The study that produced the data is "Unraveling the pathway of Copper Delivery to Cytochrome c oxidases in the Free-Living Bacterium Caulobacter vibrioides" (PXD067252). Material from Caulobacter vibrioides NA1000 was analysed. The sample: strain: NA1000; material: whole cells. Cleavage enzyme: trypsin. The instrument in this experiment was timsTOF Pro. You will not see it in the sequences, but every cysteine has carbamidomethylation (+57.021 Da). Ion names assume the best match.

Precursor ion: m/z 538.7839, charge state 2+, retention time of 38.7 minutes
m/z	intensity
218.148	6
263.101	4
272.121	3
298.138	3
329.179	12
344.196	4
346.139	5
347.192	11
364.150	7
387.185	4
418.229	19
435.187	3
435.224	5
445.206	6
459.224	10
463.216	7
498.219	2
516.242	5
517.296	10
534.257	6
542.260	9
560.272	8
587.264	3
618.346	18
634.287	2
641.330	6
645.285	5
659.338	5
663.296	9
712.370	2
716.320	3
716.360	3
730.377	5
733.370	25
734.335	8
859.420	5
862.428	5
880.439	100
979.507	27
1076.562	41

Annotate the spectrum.
y2 +AK 218.15, y3 +E 347.19, y4 +A 418.23, y5 +V 517.30, y6 +T 618.35, y7 +D 733.37, y8 +F 880.44, y9 +V 979.51, b3 +PVF 344.20, b4 +D 459.22, b5 +T 560.27, b6 +V 659.34, b7 +A 730.38, b8 +E 859.42, y3-H2O 329.18, y8-H2O 862.43, b5-H2O 542.26, b6-H2O 641.33, b7-H2O 712.37, prec 1076.56, internal-FD 263.10, internal-AEA 272.12, internal-FDT-H2O 346.14, internal-FDT 364.15, internal-DTVA 387.19, internal-VFDT 463.22

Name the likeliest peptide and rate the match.
PVFDTVAEAK (0.99)

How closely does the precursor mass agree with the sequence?
The calculated m/z comes out at 538.7848, for an error of -1.6 ppm.

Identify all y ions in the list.
y2, y3, y4, y5, y6, y7, y8 and y9.

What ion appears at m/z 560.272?
m/z: 560.272 | Ion: b5 | Description: the first 5 residues (PVFDT), charge 1+

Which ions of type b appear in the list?
b3, b4, b5, b6, b7 and b8.